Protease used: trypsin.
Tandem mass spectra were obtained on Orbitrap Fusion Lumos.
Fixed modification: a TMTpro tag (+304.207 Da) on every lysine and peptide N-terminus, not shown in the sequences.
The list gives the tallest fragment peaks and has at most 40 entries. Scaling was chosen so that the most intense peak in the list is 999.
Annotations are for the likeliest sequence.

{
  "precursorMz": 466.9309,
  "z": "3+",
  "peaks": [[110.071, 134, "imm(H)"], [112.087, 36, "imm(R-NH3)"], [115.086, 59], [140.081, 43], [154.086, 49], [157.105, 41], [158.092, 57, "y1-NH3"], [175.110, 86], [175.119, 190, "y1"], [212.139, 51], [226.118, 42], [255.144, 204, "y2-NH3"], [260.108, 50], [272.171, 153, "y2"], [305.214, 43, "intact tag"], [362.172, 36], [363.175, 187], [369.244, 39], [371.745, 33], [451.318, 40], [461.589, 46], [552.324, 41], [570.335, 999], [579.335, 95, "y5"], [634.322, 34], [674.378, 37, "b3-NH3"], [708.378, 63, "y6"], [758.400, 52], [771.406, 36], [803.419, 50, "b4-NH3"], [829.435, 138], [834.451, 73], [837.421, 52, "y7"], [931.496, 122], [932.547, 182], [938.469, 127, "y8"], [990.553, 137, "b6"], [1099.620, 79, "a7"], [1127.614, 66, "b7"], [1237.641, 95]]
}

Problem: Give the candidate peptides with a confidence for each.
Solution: RTEELGHPR
Conf.: 0.99
Competing matches: n/a

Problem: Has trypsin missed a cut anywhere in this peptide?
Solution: 1 in total, after R1.

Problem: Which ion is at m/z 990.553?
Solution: m/z 990.553 corresponds to b6, i.e. the first 6 residues (RTEELG), charge 1+.

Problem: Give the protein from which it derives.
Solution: Inorganic pyrophosphatase 2, mitochondrial (Ppa2, Q91VM9), residues 31 to 39.

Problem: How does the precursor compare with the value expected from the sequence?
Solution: With a calculated m/z of 466.9306, the error comes to +0.6 ppm.